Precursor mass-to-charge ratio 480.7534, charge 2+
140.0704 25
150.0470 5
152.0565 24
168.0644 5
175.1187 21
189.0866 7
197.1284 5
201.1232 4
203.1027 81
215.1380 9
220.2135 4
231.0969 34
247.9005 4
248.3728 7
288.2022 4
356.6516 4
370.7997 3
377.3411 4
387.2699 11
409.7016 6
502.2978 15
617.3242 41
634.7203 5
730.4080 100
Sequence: TELDDVLR
Confidence: very high, 99%
Other possibilities: none found
Molecular formula: C40H69N11O16
Precursor error: -0.1 ppm
Explained intensity: 72%
Cleavages seen: 6 of 7
Order not fixed by the main ion series: T1-E2
Annotation: 730.4080 (y6), 203.1027 (a2), 617.3242 (y5), 231.0969 (b2), 175.1187 (y1), 502.2978 (y4), 387.2699 (y3), 288.2022 (y2)

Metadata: Material from Caenorhabditis elegans was analysed. Sample conditions: material: whole worm lysate, RNA bait pulldown; time: gravid adult; medium: NGM plates with E. coli HB101. Cleaved with trypsin. Instrument for these spectra: Q Exactive. Multiply charged fragments may be listed at their singly charged m/z, since the data were charge-deconvoluted.